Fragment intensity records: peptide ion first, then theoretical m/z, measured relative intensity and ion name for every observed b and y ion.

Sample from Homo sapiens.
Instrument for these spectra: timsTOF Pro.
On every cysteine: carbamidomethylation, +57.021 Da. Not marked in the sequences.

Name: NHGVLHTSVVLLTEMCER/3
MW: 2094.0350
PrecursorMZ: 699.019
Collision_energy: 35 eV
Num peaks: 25
252.109 29 b2
304.162 59 y2
329.675 51 b6++
413.165 55 y6++
423.714 42 b8++
464.192 43 y3
473.249 100 b9++
521.283 39 b5
522.783 10 b10++
526.249 68 y8++
579.325 50 b11++
595.233 50 y4
635.867 59 b12++
658.342 81 b6
719.357 47 y12++
724.275 80 y5
759.390 43 b7
787.887 45 y13++
825.323 55 y6
846.422 38 b8
938.407 53 y7
945.490 29 b9
1044.558 35 b10
1051.491 67 y8
1150.559 52 y9

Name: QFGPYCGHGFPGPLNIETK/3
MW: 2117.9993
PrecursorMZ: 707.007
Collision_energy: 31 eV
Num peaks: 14
333.156 84 b3
484.774 57 y9++
490.287 90 y4
576.240 99 b10++
604.330 100 y5
753.302 58 b6
763.875 92 y14++
814.467 52 y7
871.488 40 y8
893.933 63 y16++
922.443 93 y17++
968.541 65 y9
1115.609 68 y10
1151.473 51 b10

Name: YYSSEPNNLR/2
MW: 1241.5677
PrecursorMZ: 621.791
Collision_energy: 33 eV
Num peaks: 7
327.134 30 b2
414.166 37 b3
613.342 100 y5
742.384 33 y6
829.416 57 y7
916.448 73 y8
1079.512 12 y9

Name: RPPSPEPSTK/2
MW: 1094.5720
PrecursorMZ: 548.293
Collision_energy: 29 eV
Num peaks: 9
432.245 74 y4
438.246 100 b4
658.341 100 y6
664.341 79 b6
761.394 77 b7
842.425 88 y8
848.426 82 b8
939.478 22 y9
949.474 50 b9

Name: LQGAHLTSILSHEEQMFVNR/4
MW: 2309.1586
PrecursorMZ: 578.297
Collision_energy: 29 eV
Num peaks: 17
289.162 94 y2
388.230 100 y3
507.267 95 b5
535.299 60 y4
595.275 94 y9++
629.849 66 b12++
638.791 84 y10++
666.339 64 y5
694.370 56 b13++
695.333 68 y11++
794.398 70 y6
795.391 55 y13++
845.914 73 y14++
923.440 39 y7
1052.483 43 y8
1068.531 72 b19++
1276.574 27 y10

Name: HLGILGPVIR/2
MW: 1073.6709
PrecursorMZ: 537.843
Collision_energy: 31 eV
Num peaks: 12
251.150 54 b2
308.172 22 b3
421.256 34 b4
484.324 37 y4
534.340 34 b5
541.346 61 y5
591.361 21 b6
654.430 27 y6
767.514 28 y7
787.482 18 b8
824.535 100 y8
937.619 49 y9